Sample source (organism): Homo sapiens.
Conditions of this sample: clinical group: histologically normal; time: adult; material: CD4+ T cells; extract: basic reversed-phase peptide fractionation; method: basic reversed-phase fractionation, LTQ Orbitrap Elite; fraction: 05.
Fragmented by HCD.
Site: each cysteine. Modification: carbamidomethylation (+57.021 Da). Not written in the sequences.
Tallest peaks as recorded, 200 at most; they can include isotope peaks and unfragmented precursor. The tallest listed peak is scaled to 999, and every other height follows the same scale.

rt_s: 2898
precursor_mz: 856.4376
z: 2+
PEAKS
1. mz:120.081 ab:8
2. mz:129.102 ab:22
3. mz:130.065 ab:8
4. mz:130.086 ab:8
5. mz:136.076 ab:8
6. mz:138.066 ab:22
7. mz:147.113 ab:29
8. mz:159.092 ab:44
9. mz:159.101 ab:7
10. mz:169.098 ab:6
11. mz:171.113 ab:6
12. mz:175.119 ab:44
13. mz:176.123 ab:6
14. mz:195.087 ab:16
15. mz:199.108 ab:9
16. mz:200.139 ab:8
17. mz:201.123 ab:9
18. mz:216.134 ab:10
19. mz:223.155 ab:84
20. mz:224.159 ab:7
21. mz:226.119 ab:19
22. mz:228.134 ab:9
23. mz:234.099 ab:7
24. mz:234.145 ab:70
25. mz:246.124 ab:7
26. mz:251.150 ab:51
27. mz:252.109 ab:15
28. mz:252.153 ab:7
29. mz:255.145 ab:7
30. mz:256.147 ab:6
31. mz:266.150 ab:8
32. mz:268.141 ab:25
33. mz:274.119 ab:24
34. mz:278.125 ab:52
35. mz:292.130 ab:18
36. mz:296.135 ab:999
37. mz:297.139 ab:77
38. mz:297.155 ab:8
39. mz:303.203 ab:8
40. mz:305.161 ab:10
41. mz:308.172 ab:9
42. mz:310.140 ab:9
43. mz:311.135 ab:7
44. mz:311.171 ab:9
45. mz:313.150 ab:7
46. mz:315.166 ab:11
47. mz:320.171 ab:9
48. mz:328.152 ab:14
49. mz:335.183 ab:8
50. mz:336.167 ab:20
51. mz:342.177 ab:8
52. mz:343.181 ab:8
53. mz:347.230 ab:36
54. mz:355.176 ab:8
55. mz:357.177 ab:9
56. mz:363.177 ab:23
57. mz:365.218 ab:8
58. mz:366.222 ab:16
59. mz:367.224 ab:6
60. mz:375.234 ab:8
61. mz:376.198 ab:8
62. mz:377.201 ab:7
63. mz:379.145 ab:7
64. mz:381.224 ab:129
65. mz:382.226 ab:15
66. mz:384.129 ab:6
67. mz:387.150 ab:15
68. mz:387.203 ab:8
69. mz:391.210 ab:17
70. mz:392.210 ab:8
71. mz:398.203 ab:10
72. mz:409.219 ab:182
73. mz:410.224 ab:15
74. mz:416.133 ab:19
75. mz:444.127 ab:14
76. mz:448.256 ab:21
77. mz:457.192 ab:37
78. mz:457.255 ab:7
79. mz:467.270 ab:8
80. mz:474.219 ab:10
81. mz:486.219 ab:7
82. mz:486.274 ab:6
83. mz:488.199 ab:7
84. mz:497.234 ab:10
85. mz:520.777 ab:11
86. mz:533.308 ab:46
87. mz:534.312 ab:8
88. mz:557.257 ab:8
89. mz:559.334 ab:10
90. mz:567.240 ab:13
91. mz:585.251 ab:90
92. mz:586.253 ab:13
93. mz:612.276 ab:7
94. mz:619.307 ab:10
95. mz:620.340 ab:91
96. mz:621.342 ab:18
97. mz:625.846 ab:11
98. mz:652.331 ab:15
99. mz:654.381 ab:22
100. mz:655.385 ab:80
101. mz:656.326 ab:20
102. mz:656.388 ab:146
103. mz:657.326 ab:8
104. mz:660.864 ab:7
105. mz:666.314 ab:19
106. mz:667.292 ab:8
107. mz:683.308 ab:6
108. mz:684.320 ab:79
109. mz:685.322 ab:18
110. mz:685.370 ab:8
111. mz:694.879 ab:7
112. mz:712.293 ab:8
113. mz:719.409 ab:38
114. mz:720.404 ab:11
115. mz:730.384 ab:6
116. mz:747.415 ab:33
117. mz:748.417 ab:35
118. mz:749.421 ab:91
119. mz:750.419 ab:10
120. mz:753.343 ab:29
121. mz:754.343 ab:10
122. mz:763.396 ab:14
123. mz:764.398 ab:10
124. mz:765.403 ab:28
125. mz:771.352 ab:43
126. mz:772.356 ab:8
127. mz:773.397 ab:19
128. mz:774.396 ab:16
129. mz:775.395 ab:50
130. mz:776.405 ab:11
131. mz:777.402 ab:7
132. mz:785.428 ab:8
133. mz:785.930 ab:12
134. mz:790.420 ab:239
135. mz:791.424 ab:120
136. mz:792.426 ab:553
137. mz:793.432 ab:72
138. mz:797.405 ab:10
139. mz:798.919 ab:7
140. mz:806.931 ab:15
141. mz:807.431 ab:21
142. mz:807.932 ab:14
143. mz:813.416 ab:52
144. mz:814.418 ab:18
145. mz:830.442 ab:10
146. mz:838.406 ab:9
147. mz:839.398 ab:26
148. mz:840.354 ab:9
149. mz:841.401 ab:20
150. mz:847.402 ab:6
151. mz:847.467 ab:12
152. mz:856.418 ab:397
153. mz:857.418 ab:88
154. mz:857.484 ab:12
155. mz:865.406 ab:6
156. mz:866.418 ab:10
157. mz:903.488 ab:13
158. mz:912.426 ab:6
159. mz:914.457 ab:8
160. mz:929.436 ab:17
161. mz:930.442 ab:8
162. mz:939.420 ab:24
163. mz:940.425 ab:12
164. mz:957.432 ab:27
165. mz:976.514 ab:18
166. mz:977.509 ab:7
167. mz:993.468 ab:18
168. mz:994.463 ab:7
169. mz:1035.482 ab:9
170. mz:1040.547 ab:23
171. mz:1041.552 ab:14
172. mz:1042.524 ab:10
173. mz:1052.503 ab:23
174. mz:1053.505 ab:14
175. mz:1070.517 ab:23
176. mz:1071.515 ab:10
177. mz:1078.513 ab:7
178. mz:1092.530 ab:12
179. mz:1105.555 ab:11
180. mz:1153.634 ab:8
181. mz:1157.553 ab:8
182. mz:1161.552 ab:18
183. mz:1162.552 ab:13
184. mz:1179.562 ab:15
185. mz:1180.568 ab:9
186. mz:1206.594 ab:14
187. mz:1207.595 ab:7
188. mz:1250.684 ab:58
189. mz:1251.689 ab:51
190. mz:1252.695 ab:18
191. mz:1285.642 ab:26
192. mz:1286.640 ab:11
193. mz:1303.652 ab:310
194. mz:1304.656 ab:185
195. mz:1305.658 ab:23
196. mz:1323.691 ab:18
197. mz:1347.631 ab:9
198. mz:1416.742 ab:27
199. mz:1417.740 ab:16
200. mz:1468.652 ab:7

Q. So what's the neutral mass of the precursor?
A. (m/z − 1.00728) × 2 = 1710.861 Da.

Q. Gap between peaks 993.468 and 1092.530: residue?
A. Gap of 99.062 observed, consistent with residue mass 99.068 for valine (V).

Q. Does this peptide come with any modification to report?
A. Modifications to report: none.

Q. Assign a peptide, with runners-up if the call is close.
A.
1. TGHIPTEEQVSWLSK 99%

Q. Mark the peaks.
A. b3 (296.135) | y11 (1303.652) | y11 13C (1304.656) | b4 (409.219) | a4 (381.224) | y5 (620.340) | int. PTEEQ (585.251) | int. HI-28 (223.155) | int. PTEEQV (684.320) | b3 13C (297.139) | y2 (234.145) | b3-18 (278.125) | int. HI (251.150) | y4 (533.308) | imm. W (159.092) | y6 (719.409) | int. PTEE (457.192) | y3 (347.230) | y1 (147.113) | y12 (1416.742) | y11-18 (1285.642) | a3 (268.141) | int. SW (274.119) | y11 13C2 (1305.658) | y1-18 (129.102) | b9 (993.468) | int. PTEEQV 13C (685.322) | y8 (976.514) | b11-18 (1161.552) | y5 13C (621.342) | b4-18 (391.210) | y12 13C (1417.740) | int. GH (195.087) | int. EEQ (387.150) | y11^2 (652.331) | b4 13C (410.224) | b11 (1179.562) | a4 13C (382.226) | int. PTE (328.152) | y10 (1206.594) | int. PTEEQ 13C (586.253) | b11-18 13C (1162.552) | b10 (1092.530) | y7 (847.467) | y9 (1105.555) | y11-18 13C (1286.640) | int. QVS (315.166) | y7-17 (830.442) | y2-18 (216.134) | y14-17^2 (797.405) | b9^2 (497.234) | int. GHI (308.172) | int. PTE-18 (310.140) | int. EQV (357.177) | int. QV (228.134) | int. PT (199.108) | int. LS (201.123) | b11 13C (1180.568) | b12-18 (1347.631) | int. QVS-18 (297.155) | int. SWL (387.203) | y1-17 (130.086) | b4-18 13C (392.210) | y4 13C (534.312) | int. QV-28 (200.139) | y10 13C (1207.595) | int. HI-28 13C (224.159) | int. EEQV (486.219) | int. HI 13C (252.153) | int. SW-28 (246.124) | int. TEEQ (488.199) | b9 13C (994.463) | b8 (865.406) | int. VSWL (486.274) | int. PT-28 (171.113) | b8-18 (847.402)